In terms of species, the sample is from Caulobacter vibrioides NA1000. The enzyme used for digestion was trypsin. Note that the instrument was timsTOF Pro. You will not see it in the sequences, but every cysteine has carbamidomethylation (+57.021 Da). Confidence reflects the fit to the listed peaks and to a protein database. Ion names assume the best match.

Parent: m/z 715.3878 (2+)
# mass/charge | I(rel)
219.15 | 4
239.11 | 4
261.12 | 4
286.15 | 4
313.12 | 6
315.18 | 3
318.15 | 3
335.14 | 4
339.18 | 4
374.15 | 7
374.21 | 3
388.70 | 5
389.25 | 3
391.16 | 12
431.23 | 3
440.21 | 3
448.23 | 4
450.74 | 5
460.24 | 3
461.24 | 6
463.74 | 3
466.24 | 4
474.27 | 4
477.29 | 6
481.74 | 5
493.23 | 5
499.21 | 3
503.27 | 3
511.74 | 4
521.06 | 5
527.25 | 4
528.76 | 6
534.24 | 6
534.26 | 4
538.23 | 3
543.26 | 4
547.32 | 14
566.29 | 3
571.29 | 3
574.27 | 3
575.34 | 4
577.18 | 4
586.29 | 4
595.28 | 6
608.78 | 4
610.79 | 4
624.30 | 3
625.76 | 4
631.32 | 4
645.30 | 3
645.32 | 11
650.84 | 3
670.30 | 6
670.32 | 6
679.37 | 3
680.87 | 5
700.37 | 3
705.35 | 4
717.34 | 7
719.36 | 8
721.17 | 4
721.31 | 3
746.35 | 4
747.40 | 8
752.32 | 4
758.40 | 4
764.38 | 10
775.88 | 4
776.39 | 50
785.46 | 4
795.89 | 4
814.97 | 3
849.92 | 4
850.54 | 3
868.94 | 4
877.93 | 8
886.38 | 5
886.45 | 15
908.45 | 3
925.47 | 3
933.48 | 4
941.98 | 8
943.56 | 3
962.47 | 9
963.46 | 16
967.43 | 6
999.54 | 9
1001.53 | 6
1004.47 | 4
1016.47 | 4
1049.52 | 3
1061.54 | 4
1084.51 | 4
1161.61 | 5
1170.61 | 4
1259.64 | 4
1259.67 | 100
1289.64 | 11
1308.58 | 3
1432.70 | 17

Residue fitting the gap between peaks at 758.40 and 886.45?
Peak-to-peak difference 128.05; matches glutamine (Q), residue mass 128.06.

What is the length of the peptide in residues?
Residue count: 13.

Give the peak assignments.
460.24 = y4, 645.32 = y6, 758.40 = y7, 886.45 = y8, 999.54 = y9, 1259.67 = y11, 431.23 = b4, 785.46 = b7, 374.21 = internal PYL

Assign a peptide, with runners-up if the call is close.
AVPYLQLNASEPK
Assignment confidence: 98%

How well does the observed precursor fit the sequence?
Taking 715.3879 as the calculated m/z, the error equals -0.2 ppm.

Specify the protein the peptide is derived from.
D-alanyl-D-alanine serine-type carboxypeptidase CrbA (crbA, A0A0H3C8K5), residues 50 to 62.

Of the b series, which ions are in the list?
b4 and b7.

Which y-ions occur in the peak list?
y4, y6, y7, y8, y9 and y11.